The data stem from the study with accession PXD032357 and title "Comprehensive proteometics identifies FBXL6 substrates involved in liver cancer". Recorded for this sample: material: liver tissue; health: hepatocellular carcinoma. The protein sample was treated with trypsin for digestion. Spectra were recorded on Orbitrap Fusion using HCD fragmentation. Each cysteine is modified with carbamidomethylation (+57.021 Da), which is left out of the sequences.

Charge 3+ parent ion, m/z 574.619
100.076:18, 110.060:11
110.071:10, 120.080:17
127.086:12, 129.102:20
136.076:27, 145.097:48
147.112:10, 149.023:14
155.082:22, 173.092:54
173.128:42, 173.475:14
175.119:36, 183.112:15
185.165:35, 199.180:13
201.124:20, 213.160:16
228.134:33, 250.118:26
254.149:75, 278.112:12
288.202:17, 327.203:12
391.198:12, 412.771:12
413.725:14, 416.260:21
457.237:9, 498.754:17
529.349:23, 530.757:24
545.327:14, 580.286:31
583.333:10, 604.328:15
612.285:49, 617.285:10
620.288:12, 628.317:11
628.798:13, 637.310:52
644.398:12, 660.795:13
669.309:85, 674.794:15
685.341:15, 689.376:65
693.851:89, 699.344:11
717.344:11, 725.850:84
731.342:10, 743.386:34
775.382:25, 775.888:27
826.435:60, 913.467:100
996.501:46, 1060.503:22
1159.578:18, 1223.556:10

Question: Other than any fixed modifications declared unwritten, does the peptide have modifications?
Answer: Yes. Reportable: oxidation on M7.

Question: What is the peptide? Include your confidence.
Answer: ATVLNYM[+15.9949]SHCIQIR
Assignment confidence: firm
Other possibilities: none in contention

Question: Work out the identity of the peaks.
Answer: 110.071 [Imm-H], 136.076 [Imm-Y], 145.097 [a2], 155.082 [b2-18], 173.092 [b2], 173.128 [int TV-28], 175.119 [y1], 183.112 [int TV-18], 185.165 [int VL-28], 201.124 [int TV], 213.160 [int VL], 228.134 [int LN], 250.118 [int NY-28], 254.149 [b3-18], 278.112 [int NY], 288.202 [y2], 327.203 [int VLN], 391.198 [int LNY], 413.725 [y6^2], 416.260 [y3], 457.237 [y7^2], 498.754 [y8-64^2], 529.349 [y4], 530.757 [y8^2], 580.286 [y9-64^2], 612.285 [y9^2], 637.310 [y10-64^2], 660.795 [y10-17^2], 669.309 [y10^2], 689.376 [y5], 693.851 [y11-64^2], 717.344 [y11-17^2], 725.850 [y11^2], 743.386 [y12-64^2], 775.382 [y12^2], 775.888 [y12^2 isotope], 826.435 [y6], 913.467 [y7], 996.501 [y8-64], 1060.503 [y8], 1223.556 [y9]

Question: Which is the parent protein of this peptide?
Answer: Pregnancy zone protein (Pzp, Q61838), residues 824 to 837.

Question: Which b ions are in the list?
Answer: b2.